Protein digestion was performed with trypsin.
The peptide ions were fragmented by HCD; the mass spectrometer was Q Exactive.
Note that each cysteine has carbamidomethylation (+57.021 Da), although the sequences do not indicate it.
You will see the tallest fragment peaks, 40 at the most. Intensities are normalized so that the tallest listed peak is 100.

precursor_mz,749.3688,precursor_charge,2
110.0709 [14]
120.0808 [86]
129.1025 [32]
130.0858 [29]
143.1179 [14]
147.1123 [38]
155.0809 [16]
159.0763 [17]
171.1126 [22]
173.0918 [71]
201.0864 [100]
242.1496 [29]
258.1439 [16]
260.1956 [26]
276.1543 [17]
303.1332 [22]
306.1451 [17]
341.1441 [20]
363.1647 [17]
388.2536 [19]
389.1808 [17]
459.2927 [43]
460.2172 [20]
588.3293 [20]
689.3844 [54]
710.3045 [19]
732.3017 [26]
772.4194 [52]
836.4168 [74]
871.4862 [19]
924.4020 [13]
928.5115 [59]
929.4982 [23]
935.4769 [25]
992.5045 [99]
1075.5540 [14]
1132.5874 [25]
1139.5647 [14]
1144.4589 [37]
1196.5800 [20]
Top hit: AETGFGVM[Oxidation]TEAQLK
ID confidence: very strong, 99%
Runners-up: n/a
Modified residues: oxidation on M8; Formula: C64H104N16O23S; Calculated monoisotopic mass: 1496.7181 Da; Mass error: +3.3 ppm; Bonds covered: 12 of 13; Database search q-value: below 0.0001
Labelled peaks: b2 201.09, y9 992.50, imm(F) 120.08, y7 836.42, a2 173.09, y9-CH4SO 928.51, y6 689.38, y7-CH4SO 772.42, y4 459.29, y1 147.11, y1-H2O 129.10, y1-NH3 130.09, QL internal 242.15, y2 260.20, y8 935.48, y11-CH4SO 1132.59, b4-H2O 341.14, y5 588.33, y11 1196.58, y3 388.25, y8-CH4SO 871.49, TG internal 159.08, TGF internal 306.15, TGFG internal 363.16, y10 1139.56